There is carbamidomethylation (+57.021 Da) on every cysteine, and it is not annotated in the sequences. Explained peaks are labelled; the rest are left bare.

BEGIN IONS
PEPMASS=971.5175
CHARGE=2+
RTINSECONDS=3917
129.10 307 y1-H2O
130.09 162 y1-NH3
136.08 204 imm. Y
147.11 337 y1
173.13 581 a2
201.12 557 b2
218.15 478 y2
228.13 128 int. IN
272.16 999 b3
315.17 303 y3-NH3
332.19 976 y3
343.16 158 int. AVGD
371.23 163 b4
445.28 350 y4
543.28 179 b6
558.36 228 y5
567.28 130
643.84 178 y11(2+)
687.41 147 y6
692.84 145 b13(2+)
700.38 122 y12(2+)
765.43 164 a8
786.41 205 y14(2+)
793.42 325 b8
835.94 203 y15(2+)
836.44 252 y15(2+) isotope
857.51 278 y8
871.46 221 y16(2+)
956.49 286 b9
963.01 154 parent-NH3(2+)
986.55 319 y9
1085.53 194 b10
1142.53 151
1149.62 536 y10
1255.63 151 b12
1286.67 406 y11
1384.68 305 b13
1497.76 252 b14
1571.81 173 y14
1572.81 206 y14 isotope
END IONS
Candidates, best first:
* SLAVGDLHYEGLELINAK	firm
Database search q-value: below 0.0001
Neutral mass: 1941.020 Da
Stretches of unproven order: S1-L2, G5-D6, G11-L12

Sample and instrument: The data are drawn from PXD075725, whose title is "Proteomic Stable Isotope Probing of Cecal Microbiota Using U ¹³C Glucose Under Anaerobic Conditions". Recorded for this sample: organism: mouse cecal microbiota; treatment: 100% U-13C glucose labelling; medium: deoxygenated M9 medium with 0.3 g/L sodium thioglycolate; setting: anaerobic incubation. The digesting enzyme was trypsin. The fragmentation method was HCD, and the measurements were made on Orbitrap Fusion Lumos.